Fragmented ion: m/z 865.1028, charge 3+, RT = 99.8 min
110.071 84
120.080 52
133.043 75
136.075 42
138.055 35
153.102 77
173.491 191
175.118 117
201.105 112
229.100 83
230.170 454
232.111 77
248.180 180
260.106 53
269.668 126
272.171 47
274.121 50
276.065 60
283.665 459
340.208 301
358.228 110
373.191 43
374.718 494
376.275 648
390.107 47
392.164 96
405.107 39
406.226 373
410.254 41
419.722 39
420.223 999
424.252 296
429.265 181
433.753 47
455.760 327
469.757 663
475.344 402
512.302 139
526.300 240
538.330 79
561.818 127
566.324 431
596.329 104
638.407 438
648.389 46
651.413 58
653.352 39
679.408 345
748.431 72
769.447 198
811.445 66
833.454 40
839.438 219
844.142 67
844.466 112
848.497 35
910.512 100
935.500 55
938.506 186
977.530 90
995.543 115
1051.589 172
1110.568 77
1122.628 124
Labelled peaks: y1 +K(tmt) (376.275), y2 +V (475.344), y3 +Y (638.407), y4 +M (769.447), y5++ +P (433.753), y6 +E (995.543), y7 +D (1110.568), b1 +(tmt)-Q (358.228), b2 +A (429.265), b3 +H (566.324), b3++ (283.665), b4 +L (679.408), b4++ (340.208), b5 +C(cam) (839.438), b5++ (420.223), b6 +V (938.506), b6++ (469.757), b7 +L (1051.589), b7++ (526.300), b8 +A (1122.628), b8++ (561.818), y6-H2O (977.530), b9-H2O++ (596.329), b10-H2O++ (653.352), a3 (538.330), a4 (651.413), a5 (811.445), a6 (910.512), internal PM-CO (201.105), internal PM (229.100), internal C(cam)V-CO (232.111), internal C(cam)V (260.106), internal LC(cam) (274.121), internal C(cam)D (276.065), internal LC(cam)V (373.191), internal NC(cam)D (390.107), internal PMY (392.164), internal C(cam)DE (405.107), imm H (110.071), imm C(cam) (133.043), imm Y (136.075), tag ion (230.170)
What it could be: {"(tmt)-QAHLC(cam)VLASNC(cam)DEPMYVK(tmt)": "confident"}
Modified residues: a TMT 6/10/11-plex tag on the N-terminus, carbamidomethylation on C5, carbamidomethylation on C11 and a TMT 6/10/11-plex tag on K18 | Matched intensity: 74% | Backbone bonds with an ion: 15 of 17 | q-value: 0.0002 | Residues whose order the peaks leave open: S9-C11

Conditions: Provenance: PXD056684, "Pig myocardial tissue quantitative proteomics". The sample was prepared from Sus scrofa domesticus. Digest: trypsin. Acquisition: HCD on Orbitrap Fusion.